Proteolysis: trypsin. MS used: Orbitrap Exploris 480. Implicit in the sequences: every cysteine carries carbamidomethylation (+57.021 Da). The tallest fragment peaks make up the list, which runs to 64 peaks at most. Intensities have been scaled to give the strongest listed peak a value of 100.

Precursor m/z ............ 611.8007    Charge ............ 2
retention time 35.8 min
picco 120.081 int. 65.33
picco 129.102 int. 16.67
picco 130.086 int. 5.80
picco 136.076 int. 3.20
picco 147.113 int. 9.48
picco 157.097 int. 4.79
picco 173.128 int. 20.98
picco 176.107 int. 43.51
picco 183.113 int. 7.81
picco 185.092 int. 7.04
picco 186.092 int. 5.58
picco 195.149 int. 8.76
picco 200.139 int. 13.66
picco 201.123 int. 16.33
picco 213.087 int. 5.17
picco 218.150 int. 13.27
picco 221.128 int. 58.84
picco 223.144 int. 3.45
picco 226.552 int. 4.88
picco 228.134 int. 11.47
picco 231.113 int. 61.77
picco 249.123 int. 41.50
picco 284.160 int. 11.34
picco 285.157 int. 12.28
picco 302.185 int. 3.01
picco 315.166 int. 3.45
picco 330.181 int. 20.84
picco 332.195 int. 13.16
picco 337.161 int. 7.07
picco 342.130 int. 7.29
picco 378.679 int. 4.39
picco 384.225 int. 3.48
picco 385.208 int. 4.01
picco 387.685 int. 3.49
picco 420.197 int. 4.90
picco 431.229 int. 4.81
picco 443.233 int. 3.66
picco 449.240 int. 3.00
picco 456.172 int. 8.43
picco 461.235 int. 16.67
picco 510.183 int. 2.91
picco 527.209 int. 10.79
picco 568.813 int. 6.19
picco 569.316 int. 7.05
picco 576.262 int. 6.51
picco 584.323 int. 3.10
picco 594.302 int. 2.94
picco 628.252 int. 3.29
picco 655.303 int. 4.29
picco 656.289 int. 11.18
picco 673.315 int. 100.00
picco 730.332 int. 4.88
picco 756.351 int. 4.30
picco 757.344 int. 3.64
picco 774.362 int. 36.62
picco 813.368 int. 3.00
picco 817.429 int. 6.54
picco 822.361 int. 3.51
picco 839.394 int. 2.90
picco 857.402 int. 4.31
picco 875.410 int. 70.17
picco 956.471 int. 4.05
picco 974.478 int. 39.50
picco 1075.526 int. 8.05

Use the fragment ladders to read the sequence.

The 2+ precursor ion, m/z 611.8007, has neutral mass 1221.587 Da.

In the y series, reading runs from the C-terminus and begins at water plus a proton (19.018):
y1 147.113: +128.095 = K
y2 218.150: +71.037 = A
y3 332.195: +114.045 = N
y4 461.235: +129.040 = E
y5 576.262: +115.027 = D
y6 673.315: +97.053 = P
y7 774.362: +101.047 = T
y8 875.410: +101.048 = T
y9 974.478: +99.068 = V
y10 1075.526: +101.048 = T
From the last y ion to the whole peptide (MH+): 147.07 = F

b ions: N-terminus first, starting mass one proton (1.007):
b2 249.123: +248.116 = a gap that fits F + T (order open)
b4 449.240: +200.117 = a gap that fits L/I + S, or T + V (order open)

Spectrum assigned to FTVTTPDENAK (calc. 1221.588 Da).

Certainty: 99%
Assignments:
mz,ion
120.081,immonium F
129.102,y1-H2O
130.086,y1-NH3
147.113,y1
185.092,internal PD-CO
200.139,y2-H2O
201.123,y2-NH3
213.087,internal PD
218.150,y2
221.128,a2
231.113,b2-H2O
249.123,b2
315.166,y3-NH3
330.181,b3-H2O
332.195,y3
337.161,y6++
342.130,internal PDE
378.679,y7-H2O++
387.685,y7++
431.229,b4-H2O
449.240,b4
456.172,internal PDEN
461.235,y4
527.209,internal PDENA
576.262,y5
655.303,y6-H2O
656.289,y6-NH3
673.315,y6
756.351,y7-H2O
774.362,y7
857.402,y8-H2O
875.410,y8
956.471,y9-H2O
974.478,y9
1075.526,y10